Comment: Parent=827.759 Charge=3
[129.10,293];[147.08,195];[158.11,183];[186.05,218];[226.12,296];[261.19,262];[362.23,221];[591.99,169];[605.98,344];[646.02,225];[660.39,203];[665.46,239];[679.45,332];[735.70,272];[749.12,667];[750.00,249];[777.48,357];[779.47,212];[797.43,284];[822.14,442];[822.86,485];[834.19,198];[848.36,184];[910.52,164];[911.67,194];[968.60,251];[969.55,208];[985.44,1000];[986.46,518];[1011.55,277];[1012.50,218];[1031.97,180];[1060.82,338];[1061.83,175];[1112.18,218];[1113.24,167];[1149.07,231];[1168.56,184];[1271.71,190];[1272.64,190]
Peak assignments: 147.08 -> y1 +K, 261.19 -> y2 +N, 362.23 -> y3 +T, 660.39 -> y6 +NLA, 797.43 -> y7 +H, 910.52 -> y8 +L, 1011.55 -> y9 +T, 1271.71 -> y11 +FL, 749.12 -> y13^2+ +PQ, 1149.07 -> y19^2+, 186.05 -> b2 +NA, 848.36 -> b7, 985.44 -> b8 +H, 605.98 -> b10^2+ +PQ, 679.45 -> b11^2+ +F, 911.67 -> b15^2+, 968.60 -> b16^2+ +N, 646.02 -> b16^3+, 1060.82 -> b18^2+ +LA, 1168.56 -> b20^2+ +TN, 129.10 -> y1-18, 777.48 -> b13-18^2+, 158.11 -> a2, 779.47 -> y7-18 or b20^3+, 822.14 -> parent-18^3+, 986.46 -> b8 iso1, 1012.50 -> y9 iso1, 1272.64 -> y11 iso1
Proposed peptide: NAEYVRDHPQFLTLHNLATNK
P(correct): 99%
Modified residues: none; Elemental formula: C110H169N33O33; Bonds covered: 13 of 20; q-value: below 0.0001; Stretches of unproven order: N1-A2, E3-D7, P9-Q10, L17-A18

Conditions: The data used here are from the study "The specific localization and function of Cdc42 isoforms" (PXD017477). Sample organism: Homo sapiens. Experimental condition: strain: HEK; material: cell lysate; extract: GFP-Trap immunoprecipitation, on-bead trypsin/LysC digest; time: 2 days after transfection. The digesting enzyme was trypsin. Acquired on Orbitrap Fusion with HCD. Expect fragment mass errors of up to 0.5 m/z.